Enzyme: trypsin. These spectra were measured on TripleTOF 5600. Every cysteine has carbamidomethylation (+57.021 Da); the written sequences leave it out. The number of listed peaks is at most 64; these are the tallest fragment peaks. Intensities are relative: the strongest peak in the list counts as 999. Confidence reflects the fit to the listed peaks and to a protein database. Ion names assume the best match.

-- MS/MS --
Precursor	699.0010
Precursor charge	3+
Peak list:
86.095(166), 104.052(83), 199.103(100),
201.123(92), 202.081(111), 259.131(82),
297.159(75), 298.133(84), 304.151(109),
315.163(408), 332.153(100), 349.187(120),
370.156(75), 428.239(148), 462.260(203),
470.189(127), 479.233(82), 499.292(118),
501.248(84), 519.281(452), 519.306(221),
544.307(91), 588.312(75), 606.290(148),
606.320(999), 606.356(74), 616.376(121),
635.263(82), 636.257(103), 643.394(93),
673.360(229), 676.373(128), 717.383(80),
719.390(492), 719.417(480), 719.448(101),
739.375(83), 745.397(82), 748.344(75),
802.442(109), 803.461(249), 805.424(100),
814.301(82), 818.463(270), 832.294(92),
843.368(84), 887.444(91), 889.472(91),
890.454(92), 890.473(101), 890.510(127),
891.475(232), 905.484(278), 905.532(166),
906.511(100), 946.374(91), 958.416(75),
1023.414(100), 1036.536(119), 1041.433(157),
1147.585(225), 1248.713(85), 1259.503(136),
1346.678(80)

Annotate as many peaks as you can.
m/z 86.10: Imm-L/I
m/z 104.05: Imm-M
m/z 201.12: internal SL
m/z 202.08: b2
m/z 297.16: b3-18
m/z 298.13: b3-17
m/z 315.16: b3
m/z 332.15: y3-17
m/z 349.19: y3
m/z 428.24: b4
m/z 462.26: y4
m/z 499.29: b5
m/z 519.28: y5
m/z 588.31: y6-18
m/z 606.32: y6
m/z 719.42: y7
m/z 818.46: y8
m/z 843.37: b9
m/z 905.48: y9
m/z 958.42: b10
m/z 1036.54: y10
m/z 1041.43: b11-18
m/z 1259.50: b13-18

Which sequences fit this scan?
NSLLAGGDDDTMSVISGISSR [very strong]

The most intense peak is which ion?
m/z 606.320 is assigned as y6, that is, the last 6 residues (SGISSR), charge 1+.

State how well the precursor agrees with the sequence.
The m/z calculates to 699.0039, so the error is -4.2 ppm.